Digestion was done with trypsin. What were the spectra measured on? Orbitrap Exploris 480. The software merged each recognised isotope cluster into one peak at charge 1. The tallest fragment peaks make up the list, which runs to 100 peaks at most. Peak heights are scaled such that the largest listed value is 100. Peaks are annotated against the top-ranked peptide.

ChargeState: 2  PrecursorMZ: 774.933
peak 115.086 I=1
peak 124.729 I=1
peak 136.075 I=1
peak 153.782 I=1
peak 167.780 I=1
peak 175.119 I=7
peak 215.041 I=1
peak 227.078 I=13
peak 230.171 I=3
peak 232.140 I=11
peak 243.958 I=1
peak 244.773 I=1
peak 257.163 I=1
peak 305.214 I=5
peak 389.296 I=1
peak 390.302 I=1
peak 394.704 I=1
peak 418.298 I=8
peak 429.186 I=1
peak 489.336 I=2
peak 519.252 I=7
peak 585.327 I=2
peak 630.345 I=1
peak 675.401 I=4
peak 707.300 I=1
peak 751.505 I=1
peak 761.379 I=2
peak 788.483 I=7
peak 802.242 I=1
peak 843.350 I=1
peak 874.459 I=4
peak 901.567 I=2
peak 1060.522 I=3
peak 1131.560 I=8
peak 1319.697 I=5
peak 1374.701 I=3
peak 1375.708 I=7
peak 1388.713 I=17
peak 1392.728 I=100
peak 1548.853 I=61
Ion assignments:
- 175.12: y1 +R
- 232.14: y2 +G
- 519.25: y5 +ASE
- 761.38: y7 +LE
- 874.46: y8 +L
- 1060.52: y10 +GE
- 1131.56: y11 +A
- 418.30: b1 +(tmtpro)-L
- 489.34: b2 +A
- 675.40: b4 +GE
- 788.48: b5 +L
- 901.57: b6 +L
- 390.30: a1
- 1548.85: precursor
- 305.21: whole tag
Ranked matches:
  (tmtpro)-LAGELLEASEGR | firm
Molecular formula: C60[13C]7H114N16[15N]2O23 | Monoisotopic mass: 1547.8480 Da | Neutral mass: 1547.851 Da | Residues whose order the peaks leave open: G3-E4, A8-E10